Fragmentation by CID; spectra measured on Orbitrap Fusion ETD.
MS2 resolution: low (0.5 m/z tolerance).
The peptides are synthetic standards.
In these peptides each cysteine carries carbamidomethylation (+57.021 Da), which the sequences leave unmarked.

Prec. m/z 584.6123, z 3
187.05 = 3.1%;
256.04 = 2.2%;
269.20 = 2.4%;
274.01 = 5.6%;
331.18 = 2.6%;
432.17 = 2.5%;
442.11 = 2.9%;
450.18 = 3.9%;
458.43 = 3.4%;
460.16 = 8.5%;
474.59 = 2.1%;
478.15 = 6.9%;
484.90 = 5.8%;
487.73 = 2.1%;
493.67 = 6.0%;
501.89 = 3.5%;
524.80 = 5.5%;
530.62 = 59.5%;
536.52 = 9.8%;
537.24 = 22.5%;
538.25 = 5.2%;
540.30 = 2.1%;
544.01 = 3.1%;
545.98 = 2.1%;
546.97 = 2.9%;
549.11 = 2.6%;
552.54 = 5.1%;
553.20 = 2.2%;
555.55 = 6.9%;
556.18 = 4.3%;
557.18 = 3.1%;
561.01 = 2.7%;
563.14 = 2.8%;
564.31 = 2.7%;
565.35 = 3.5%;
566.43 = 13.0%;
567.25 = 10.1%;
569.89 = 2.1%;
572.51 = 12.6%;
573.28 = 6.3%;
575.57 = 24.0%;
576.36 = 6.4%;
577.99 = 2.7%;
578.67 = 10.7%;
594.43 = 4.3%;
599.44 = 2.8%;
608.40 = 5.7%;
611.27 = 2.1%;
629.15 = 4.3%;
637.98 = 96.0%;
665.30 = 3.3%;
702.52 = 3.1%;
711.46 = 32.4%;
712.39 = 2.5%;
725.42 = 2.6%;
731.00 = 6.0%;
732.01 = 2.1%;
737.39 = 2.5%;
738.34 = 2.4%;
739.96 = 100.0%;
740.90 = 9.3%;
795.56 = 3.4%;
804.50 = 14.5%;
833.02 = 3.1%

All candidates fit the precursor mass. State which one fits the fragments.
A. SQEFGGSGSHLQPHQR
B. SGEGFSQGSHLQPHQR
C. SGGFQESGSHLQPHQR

It's B: SGEGFSQGSHLQPHQR.

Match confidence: confident
Assignments: 537.24: y4; 665.30: y5; 530.62: y9^2; 637.98: y11^2; 711.46: y12^2; 739.96: y13^2; 804.50: y14^2; 536.52: y14^3; 274.01: b3; 331.18: b4; 478.15: b5; 460.16: b5-18; 578.67: prec-18^3; 538.25: y4 13C